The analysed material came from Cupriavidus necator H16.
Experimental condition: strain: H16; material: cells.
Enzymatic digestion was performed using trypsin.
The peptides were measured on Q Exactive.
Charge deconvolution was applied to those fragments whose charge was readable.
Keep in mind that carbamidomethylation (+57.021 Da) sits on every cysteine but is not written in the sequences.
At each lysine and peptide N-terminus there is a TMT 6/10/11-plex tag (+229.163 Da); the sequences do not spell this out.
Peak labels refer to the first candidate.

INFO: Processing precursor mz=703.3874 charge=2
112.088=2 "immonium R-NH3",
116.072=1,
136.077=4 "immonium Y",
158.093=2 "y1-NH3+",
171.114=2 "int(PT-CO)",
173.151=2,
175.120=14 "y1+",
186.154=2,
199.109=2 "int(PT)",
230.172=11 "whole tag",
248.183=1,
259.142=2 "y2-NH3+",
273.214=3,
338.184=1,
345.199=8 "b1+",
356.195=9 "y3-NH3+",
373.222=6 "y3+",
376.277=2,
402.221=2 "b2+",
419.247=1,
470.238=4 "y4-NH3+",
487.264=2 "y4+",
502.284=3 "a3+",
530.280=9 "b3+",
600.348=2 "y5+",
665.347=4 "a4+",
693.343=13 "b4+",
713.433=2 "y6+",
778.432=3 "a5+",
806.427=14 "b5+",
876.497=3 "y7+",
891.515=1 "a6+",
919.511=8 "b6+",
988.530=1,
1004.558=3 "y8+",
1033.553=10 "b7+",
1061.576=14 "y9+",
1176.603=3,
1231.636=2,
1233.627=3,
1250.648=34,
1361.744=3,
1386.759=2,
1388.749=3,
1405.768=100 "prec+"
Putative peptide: DGQYLLNPTR (confidence 0.99)
Calculated mass: 1404.7564 Da; Cleavages seen: 8 of 9; Protein's organism: Cupriavidus necator; Residues whose order the peaks leave open: P8-T9